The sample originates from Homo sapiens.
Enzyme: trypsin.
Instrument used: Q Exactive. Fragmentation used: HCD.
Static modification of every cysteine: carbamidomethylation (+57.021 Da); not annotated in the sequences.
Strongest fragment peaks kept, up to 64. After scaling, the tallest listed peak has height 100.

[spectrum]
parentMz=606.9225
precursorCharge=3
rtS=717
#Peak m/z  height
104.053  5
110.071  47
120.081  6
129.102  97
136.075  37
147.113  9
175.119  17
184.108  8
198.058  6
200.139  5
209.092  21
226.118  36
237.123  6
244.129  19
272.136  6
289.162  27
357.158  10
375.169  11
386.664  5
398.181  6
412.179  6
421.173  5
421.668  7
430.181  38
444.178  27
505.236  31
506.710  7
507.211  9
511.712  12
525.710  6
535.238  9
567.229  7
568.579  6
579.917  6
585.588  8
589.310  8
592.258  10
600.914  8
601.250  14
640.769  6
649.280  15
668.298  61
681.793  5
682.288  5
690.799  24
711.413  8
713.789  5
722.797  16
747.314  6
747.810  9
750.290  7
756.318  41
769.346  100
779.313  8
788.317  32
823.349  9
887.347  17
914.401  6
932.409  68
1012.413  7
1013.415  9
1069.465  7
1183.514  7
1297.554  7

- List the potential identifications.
  DKMM[Oxidation]NGGHYTYSENR
Est. probability: 99%

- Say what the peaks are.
  175.12	y1
289.16	y2
505.24	y4
668.30	y5
769.35	y6
932.41	y7
1069.47	y8
535.24	y8²⁺
1183.51	y10
592.26	y10²⁺
1297.55	y11
649.28	y11²⁺
722.80	y12²⁺
788.32	y13²⁺
568.58	y14³⁺
244.13	b2
375.17	b3
750.29	b7
887.35	b8
444.18	b8²⁺
525.71	b9²⁺
272.14	y2-NH3
914.40	y7-H2O
640.77	y11-NH3²⁺
690.80	y12-CH4SO²⁺
713.79	y12-H2O²⁺
756.32	y13-CH4SO²⁺
779.31	y13-H2O²⁺
226.12	b2-H2O
357.16	b3-H2O
823.35	b8-CH4SO
567.23	b10-H2O²⁺
585.59	prec-CH4SO³⁺
600.91	prec-H2O³⁺
601.25	prec-NH3³⁺
104.05	immonium M
110.07	immonium H
136.08	immonium Y